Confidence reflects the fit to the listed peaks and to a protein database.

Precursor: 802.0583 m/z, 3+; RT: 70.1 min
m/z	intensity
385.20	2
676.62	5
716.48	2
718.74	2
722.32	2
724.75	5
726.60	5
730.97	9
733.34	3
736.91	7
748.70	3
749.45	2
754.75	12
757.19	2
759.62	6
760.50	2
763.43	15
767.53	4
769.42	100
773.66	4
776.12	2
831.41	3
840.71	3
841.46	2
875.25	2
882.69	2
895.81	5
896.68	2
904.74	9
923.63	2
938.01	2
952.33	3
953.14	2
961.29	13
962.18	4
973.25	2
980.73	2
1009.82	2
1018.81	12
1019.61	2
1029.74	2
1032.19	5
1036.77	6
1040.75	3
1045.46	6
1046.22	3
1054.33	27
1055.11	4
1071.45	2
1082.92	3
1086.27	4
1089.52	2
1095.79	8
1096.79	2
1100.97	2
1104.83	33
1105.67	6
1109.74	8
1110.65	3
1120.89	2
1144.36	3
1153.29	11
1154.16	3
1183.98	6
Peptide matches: no confident match

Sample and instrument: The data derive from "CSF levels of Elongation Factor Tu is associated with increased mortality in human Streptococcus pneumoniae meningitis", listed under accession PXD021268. The sample was obtained from Homo sapiens. The protein sample was treated with trypsin for digestion. For these measurements the instrument was LTQ Orbitrap and fragmentation was done by CID. Fragment masses are of low resolution, good to about 0.5 m/z.